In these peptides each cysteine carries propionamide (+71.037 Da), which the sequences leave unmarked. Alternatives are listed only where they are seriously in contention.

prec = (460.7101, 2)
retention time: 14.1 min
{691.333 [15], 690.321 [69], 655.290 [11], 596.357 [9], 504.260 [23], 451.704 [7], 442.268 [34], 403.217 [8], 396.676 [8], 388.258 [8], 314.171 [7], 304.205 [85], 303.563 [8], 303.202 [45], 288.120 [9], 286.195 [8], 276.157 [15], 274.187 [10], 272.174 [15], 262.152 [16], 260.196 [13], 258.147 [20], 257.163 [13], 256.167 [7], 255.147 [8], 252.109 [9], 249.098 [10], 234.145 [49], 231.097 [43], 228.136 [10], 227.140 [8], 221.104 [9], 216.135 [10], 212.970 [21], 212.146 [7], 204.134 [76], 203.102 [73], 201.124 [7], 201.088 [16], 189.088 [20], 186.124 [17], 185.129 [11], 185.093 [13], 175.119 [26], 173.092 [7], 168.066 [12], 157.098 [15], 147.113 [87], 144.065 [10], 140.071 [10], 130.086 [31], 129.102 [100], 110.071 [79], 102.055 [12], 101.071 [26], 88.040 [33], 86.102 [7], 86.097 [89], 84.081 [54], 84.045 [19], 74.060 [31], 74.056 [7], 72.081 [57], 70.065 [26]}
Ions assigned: 175.12: y1 +R, 272.17: y2 +P, 403.22: y3 +M, 504.26: y4 +T, 690.32: y6 +GE, 231.10: b2 +TE, 288.12: b3 +G, 255.15: y2-17, 74.06: a1, 203.10: a2, 451.70: precursor-18^2, 70.07: Imm-P, 84.05: Imm-E-18, 102.06: Imm-E
Best candidate: TEGETMPR (confidence 99%)
Error: -1.4 ppm
Intensity explained: 23%
Cleavages seen: 6 of 7
Taxon: Bos taurus
Neutral mass: 919.406 Da

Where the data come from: Sample origin: Bos taurus. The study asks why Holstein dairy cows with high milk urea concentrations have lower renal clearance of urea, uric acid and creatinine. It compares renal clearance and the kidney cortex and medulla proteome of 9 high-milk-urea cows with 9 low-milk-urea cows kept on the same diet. Conditions of this sample: strain: German Holstein; material: kidney cortex and medulla; medium: total mixed ration, 15% crude protein. Enzyme: trypsin. The instrument used was Q Exactive HF.